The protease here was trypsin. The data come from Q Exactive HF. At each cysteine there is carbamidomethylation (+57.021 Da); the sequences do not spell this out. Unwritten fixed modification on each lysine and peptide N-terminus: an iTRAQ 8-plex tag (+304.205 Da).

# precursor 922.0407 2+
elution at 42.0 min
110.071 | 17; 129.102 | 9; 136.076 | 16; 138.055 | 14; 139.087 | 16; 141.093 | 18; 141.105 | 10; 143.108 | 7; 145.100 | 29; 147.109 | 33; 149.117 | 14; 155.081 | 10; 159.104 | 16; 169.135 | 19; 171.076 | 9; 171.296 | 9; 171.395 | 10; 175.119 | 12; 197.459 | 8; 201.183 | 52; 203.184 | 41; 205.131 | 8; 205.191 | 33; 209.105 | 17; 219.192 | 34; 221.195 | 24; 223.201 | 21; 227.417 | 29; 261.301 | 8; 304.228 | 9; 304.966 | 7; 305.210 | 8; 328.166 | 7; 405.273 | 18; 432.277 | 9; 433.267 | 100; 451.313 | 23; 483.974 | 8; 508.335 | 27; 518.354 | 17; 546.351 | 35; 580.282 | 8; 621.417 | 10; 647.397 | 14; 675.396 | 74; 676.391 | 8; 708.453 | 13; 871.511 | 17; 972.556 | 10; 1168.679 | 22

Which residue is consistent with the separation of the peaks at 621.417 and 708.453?
The observed gap, 87.036, agrees with the residue mass of serine (S), 87.032.

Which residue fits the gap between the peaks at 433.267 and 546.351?
Subtraction gives 113.084, which matches the residue mass of leucine or isoleucine (L/I) (113.084).

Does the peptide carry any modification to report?
No modifications to list.

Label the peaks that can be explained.
451.313 = y1 +K, 508.335 = y2 +G, 621.417 = y3 +L, 708.453 = y4 +S, 972.556 = y6 +YT, 1168.679 = y8 +PV, 433.267 = b1 +Q, 546.351 = b2 +L, 675.396 = b3 +E, 871.511 = b5 +PV, 405.273 = a1, 518.354 = a2, 647.397 = a3, 136.076 = imm. Y, 305.210 = tag ion

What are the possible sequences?
QLEPVYTSLGK
Match confidence: 99%

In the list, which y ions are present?
y1, y2, y3, y4, y6 and y8.